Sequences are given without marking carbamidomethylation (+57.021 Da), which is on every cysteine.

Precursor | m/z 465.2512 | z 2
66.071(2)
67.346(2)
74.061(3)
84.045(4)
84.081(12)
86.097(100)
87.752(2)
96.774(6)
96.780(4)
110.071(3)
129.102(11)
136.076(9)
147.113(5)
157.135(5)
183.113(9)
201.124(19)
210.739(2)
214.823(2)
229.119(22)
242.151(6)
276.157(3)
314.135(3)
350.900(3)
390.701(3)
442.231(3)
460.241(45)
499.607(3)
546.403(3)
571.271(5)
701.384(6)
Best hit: LDLQPSEK
Estimated confidence: 95%
Also possible: -
Molecular formula: C40H68N10O15 | Error: +1.4 ppm | Taxon: Bacillus subtilis | Measured neutral mass: 928.488 Da | Order not shown by the fragments: L1-D2, L3-Q4, P5-S6
Labelled peaks: 84.045 [E-H2O immonium], 84.081 [K-NH3 immonium], 86.097 [L/I immonium], 129.102 [y1-H2O], 147.113 [y1], 201.124 [a2], 229.119 [b2], 242.151 [internal-LQ], 276.157 [y2], 314.135 [internal-PSE], 442.231 [y4-H2O], 460.241 [y4], 571.271 [y5-NH3], 701.384 [y6]

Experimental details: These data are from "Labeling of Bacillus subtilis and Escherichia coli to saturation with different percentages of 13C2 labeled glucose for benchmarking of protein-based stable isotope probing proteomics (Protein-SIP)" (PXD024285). The study's record names Escherichia coli and Bacillus subtilis subsp. subtilis 6051-HGW. Benchmark for protein-based stable isotope probing: Escherichia coli and Bacillus subtilis pure cultures were grown to saturation labeling with glucose in which 0 to 10% was replaced by single-carbon labeled 13C2 glucose (eight levels, triplicate cultures). Proteomes were measured to test algorithms estimating 13C content of peptides. Experimental condition: strain: ATCC 6051; material: cells; medium: Bacillus minimal medium with glucose; treatment: glucose-2-13C labeling; dose: 0% 13C2 glucose (natural abundance). Digestion enzyme: trypsin. MS2 spectra: HCD, acquired on Q Exactive Plus.